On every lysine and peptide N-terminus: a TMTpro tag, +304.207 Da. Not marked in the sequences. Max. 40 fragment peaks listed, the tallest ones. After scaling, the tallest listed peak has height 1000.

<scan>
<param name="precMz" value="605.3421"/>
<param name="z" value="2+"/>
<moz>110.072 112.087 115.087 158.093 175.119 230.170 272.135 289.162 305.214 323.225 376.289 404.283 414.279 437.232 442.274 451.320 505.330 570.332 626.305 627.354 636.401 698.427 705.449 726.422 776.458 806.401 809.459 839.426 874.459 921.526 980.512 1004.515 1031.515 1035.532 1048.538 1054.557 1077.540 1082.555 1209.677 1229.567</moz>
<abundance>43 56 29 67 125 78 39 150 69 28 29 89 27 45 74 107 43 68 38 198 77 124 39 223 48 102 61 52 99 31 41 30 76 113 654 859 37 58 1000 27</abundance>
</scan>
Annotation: 175.119 [y1] | 289.162 [y3] | 806.401 [y8] | 404.283 [b1] | 505.330 [b2] | 705.449 [b4] | 921.526 [b6] | 158.093 [y1-17] | 272.135 [y3-17] | 376.289 [a1] | 1209.677 [parent] | 112.087 [imm(R-17)] | 305.214 [cleaved tag]
Peptide call: VTVTSEGGR
Confidence: 90%
Formula: C44[13C]7H89N13[15N]2O18
Explained intensity: 36%
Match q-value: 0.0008

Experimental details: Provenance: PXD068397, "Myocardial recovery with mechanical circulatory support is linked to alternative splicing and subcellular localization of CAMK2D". The origin of the sample is Homo sapiens. The peptides come from proteins digested with trypsin. The peptides were measured on Q Exactive HF-X. The peak lists were processed by MaxQuant, which moves fragments of known charge to their 1+ m/z.